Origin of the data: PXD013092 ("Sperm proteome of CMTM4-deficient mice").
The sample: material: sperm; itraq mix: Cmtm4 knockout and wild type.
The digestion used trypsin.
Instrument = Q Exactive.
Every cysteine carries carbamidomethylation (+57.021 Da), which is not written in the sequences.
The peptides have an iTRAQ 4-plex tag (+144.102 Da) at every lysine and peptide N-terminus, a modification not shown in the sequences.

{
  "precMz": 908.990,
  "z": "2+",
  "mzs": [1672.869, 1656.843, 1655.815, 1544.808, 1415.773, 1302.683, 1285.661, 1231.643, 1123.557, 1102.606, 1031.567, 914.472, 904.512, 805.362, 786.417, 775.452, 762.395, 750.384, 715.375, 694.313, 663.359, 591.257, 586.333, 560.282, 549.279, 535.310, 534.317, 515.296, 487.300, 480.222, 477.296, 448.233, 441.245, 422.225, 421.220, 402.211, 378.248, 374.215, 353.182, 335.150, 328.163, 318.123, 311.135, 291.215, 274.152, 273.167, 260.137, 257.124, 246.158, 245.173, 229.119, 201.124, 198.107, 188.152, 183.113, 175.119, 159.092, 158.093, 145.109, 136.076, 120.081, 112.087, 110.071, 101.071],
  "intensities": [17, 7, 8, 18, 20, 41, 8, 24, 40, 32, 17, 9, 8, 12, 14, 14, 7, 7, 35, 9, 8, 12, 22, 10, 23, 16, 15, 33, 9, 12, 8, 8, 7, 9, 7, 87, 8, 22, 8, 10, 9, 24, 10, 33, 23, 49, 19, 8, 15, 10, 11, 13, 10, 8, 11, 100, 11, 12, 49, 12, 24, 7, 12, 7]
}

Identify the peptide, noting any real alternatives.
QEIAEAQQLITICR (prob. 99%)

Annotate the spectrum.
m/z 101.071: imm Q
m/z 112.087: imm R-NH3
m/z 145.109: intact tag
m/z 158.093: y1-NH3
m/z 175.119: y1
m/z 245.173: a1
m/z 257.124: int. QQ
m/z 273.167: b1
m/z 318.123: y2-NH3
m/z 328.163: int. AQQ
m/z 335.150: y2
m/z 374.215: a2
m/z 402.211: b2
m/z 441.245: int. AQQL
m/z 448.233: y3
m/z 487.300: a3
m/z 515.296: b3
m/z 549.279: y4
m/z 586.333: b4
m/z 715.375: b5
m/z 775.452: y6
m/z 786.417: b6
m/z 914.472: b7
m/z 1031.567: y8
m/z 1102.606: y9
m/z 1231.643: y10
m/z 1285.661: y11-NH3
m/z 1302.683: y11
m/z 1415.773: y12
m/z 1544.808: y13

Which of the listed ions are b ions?
b1, b2, b3, b4, b5, b6 and b7.